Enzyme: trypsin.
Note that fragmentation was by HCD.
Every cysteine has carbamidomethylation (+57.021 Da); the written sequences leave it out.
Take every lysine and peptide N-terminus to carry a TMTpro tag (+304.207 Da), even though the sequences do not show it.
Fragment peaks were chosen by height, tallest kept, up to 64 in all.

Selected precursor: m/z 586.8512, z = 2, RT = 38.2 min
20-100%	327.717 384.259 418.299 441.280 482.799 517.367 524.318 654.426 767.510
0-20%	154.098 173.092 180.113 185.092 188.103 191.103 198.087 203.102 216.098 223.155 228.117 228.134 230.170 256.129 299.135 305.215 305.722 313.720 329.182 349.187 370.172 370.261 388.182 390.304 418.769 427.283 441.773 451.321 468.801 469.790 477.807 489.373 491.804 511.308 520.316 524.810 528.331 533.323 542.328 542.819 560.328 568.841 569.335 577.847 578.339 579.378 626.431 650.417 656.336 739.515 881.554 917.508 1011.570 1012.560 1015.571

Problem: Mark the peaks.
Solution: y2 = 191.103; y6 = 656.336; b1 = 418.299; b2 = 517.367; b3 = 654.426; b4 = 767.510; b4^2+ = 384.259; b5 = 881.554; b5^2+ = 441.280; b6^2+ = 491.804; b7^2+ = 542.328; y2-18 = 173.092; y4-18 = 388.182; b6-18^2+ = 482.799; b7-18^2+ = 533.323; a1 = 390.304; a2 = 489.373; a3 = 626.431; a4 = 739.515; p-18^2+ = 577.847; p-17^2+ = 578.339; TT-18 internal = 185.092; NT-28 internal = 188.103; NT-18 internal = 198.087; TT internal = 203.102; NT internal = 216.098; IN internal = 228.134; INT internal = 329.182; cleaved tag = 305.215

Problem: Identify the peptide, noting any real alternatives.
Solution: LVHINTTA (almost certain, 99%)

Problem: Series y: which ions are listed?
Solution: y2 and y6.

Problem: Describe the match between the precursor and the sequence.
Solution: With a calculated m/z of 586.8516, the error comes to -0.6 ppm.

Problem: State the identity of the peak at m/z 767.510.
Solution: It is b4 at m/z 767.510: the first 4 residues (LVHI), charge 1+.